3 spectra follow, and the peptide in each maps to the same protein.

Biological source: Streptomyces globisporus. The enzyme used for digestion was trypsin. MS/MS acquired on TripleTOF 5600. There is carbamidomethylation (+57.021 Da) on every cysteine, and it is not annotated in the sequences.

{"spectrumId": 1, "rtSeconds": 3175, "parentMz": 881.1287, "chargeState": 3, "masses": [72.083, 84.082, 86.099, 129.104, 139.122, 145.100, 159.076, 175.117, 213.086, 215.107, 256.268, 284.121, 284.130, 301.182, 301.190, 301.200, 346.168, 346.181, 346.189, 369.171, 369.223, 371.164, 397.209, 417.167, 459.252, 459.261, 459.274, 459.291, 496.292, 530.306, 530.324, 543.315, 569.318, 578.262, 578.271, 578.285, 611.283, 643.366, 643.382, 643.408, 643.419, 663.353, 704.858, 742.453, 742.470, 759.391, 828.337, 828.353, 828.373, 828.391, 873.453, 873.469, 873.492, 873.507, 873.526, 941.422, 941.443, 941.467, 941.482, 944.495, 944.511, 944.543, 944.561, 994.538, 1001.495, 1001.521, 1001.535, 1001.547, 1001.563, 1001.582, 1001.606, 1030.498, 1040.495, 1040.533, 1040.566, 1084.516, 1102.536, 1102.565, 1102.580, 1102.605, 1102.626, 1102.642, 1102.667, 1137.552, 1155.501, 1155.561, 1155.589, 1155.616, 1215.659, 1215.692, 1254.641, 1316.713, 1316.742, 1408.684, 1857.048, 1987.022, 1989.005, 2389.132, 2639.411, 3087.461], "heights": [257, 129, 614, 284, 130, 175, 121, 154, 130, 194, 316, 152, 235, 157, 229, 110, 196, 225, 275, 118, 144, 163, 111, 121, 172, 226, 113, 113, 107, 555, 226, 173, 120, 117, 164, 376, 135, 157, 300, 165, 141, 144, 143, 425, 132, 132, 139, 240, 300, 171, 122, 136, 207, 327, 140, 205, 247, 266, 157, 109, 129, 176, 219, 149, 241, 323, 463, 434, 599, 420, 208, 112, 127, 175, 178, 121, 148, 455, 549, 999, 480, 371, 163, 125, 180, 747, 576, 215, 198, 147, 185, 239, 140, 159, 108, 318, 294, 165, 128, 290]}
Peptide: ASEEKPDAIVDVATLTGAMVLALGNR
Confidence: 0.99
Peaks accounted for: y1 +R = 175.117 | y3 +GN = 346.181 | y4 +L = 459.261 | y5 +A = 530.306 | y6 +L = 643.382 | y7 +V = 742.453 | y8 +M = 873.492 | y9 +A = 944.543 | y10 +G = 1001.563 | y11 +T = 1102.605 | y12 +L = 1215.692 | y13 +T = 1316.742 | b2 +AS = 159.076 | b4 +EE = 417.167 | b8 = 828.373 | b9 +I = 941.467 | b10 +V = 1040.533 | b11 +D = 1155.561 | b11 2+ = 578.285 | b12 +V = 1254.641 | y21-NH3 2+ = 1040.566 | b11-H2O = 1137.552 | b14-H2O = 1408.684 | b14-H2O 2+ = 704.858 | int PDAI = 397.209 | imm V = 72.083 | imm K-NH3 = 84.082 | imm L/I = 86.099

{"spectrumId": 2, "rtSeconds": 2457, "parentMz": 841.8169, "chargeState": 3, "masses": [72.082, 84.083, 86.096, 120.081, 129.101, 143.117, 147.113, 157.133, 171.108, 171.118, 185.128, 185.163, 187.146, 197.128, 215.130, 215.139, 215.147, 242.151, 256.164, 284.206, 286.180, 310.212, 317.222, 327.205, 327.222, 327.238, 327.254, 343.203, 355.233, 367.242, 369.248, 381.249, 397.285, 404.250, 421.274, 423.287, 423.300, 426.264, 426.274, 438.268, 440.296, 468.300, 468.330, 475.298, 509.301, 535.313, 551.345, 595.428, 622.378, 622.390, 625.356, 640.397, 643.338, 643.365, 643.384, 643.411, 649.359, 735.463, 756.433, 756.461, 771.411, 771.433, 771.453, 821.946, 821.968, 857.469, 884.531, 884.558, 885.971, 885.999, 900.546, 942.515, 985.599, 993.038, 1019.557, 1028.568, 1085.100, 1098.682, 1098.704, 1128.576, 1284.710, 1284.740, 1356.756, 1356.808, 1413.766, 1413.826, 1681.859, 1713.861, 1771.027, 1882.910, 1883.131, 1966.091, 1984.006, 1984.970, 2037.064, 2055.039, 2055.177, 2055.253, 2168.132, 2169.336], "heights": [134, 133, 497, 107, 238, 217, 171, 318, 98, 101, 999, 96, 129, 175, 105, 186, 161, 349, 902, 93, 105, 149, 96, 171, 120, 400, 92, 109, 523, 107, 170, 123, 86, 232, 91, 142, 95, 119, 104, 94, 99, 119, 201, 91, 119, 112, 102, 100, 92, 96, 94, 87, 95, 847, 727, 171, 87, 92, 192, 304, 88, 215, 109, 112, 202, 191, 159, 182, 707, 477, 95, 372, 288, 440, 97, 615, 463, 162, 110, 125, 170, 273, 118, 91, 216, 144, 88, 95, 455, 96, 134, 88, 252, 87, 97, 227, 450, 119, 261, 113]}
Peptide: LAAVLATLGATGAEGELTKLPAASGLK
Confidence: 0.99
Peaks accounted for: y1 +K = 147.113 | y3 +GL = 317.222 | y4 +S = 404.250 | y7 +PAA = 643.384 | y8 +L = 756.461 | y9 +K = 884.558 | y10 +T = 985.599 | y11 +L = 1098.682 | y13 +GE = 1284.740 | y16 2+ +GAE = 771.433 | y17 2+ +T = 821.946 | y18 2+ +A = 857.469 | y19 2+ +G = 885.971 | y20 2+ +L = 942.515 | y21 2+ +T = 993.038 | y22 2+ +A = 1028.568 | y23 2+ +L = 1085.100 | b2 +LA = 185.128 | b3 +A = 256.164 | b4 +V = 355.233 | b7 +LAT = 640.397 | y1-H2O = 129.101 | y7-H2O = 625.356 | y22-H2O 2+ = 1019.557 | b7-H2O = 622.390 | b8-H2O = 735.463 | a2 = 157.133 | a4 = 327.238 | int TL-H2O = 197.128 | int TL = 215.139 | int AAV = 242.151 | imm V = 72.082 | imm L/I = 86.096

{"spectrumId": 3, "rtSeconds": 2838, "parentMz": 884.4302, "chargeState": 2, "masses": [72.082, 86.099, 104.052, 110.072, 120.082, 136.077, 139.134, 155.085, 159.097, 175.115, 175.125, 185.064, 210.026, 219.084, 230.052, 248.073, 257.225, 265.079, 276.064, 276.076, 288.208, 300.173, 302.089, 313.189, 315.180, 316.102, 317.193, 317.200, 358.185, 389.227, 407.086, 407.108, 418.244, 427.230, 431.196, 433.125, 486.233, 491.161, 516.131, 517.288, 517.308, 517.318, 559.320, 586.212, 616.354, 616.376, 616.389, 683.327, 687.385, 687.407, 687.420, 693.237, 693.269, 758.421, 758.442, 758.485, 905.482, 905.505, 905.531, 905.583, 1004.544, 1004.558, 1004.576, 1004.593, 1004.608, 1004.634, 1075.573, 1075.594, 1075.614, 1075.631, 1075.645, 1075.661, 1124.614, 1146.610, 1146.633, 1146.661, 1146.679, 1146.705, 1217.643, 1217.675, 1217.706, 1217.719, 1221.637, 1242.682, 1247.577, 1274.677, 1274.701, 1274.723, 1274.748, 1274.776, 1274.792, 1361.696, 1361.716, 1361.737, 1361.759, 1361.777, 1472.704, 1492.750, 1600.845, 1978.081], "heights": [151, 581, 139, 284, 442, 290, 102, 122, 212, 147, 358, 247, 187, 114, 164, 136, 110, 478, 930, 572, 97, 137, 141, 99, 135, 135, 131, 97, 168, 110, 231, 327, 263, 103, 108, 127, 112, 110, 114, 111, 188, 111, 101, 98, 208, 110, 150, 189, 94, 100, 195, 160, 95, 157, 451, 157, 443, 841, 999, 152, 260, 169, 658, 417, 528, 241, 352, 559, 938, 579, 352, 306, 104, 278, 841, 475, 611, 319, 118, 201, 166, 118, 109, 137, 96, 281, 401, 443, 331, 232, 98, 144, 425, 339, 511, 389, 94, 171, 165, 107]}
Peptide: CDMSGAAAVFAAVVTAAR
Confidence: 0.99
Peaks accounted for: y3 +AAR = 317.193 | y4 +T = 418.244 | y5 +V = 517.308 | y6 +V = 616.376 | y7 +A = 687.420 | y8 +A = 758.442 | y9 +F = 905.531 | y10 +V = 1004.593 | y11 +A = 1075.631 | y12 +A = 1146.661 | y13 +A = 1217.706 | y14 +G = 1274.723 | y15 +S = 1361.759 | b2 +CD = 276.064 | b3 +M = 407.108 | b7 = 693.237 | a2 = 248.073 | int AAAV = 313.189 | imm V = 72.082 | imm M = 104.052 | imm F = 120.082

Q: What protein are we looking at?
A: Probable cytosol aminopeptidase (pepA, A0ABM9GS58).

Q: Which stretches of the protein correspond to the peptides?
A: LAAVLATLGATGAEGELTKLPAASGLK (47-73), CDMSGAAAVFAAVVTAAR (297-314), ASEEKPDAIVDVATLTGAMVLALGNR (371-396).

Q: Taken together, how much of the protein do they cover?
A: 71 of 513 amino acid residues (14%).